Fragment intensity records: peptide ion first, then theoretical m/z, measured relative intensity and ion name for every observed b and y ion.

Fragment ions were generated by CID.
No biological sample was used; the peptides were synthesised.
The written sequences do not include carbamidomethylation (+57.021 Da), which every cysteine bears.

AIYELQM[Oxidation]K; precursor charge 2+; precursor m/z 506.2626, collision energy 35
147.113 1 y1
185.128 14 b2
294.148 5 y2
348.192 8 b3
414.202 100 y6++
422.207 13 y3
470.744 4 y7++
477.234 12 b4
535.291 17 y4
590.318 10 b5
664.333 25 y5
718.377 3 b6
827.397 86 y6
865.412 6 b7

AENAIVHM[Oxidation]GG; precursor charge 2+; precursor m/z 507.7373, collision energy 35
201.087 21 b2
280.096 12 y3
315.130 11 b3
350.676 1 y7++
368.193 2 b7++
386.167 41 b4
407.697 24 y8++
417.155 67 y4
441.711 10 b8++
470.221 12 b9++
472.219 6 y9++
499.251 100 b5
516.224 68 y5
598.320 30 b6
629.308 61 y6
700.345 20 y7
735.378 7 b7
814.388 52 y8
882.414 1 b8

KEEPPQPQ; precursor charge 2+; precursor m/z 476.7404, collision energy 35
147.076 2 y1
244.129 85 y2
387.187 31 b3
403.706 1 b7++
469.241 5 y4
566.293 39 y5
695.336 2 y6
709.352 100 b6

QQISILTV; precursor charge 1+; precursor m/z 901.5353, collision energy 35
257.124 4 b2
370.208 24 b3
445.302 1 y4
457.241 11 b4
532.334 4 y5
570.325 46 b5
645.418 15 y6
683.409 100 b6
784.456 83 b7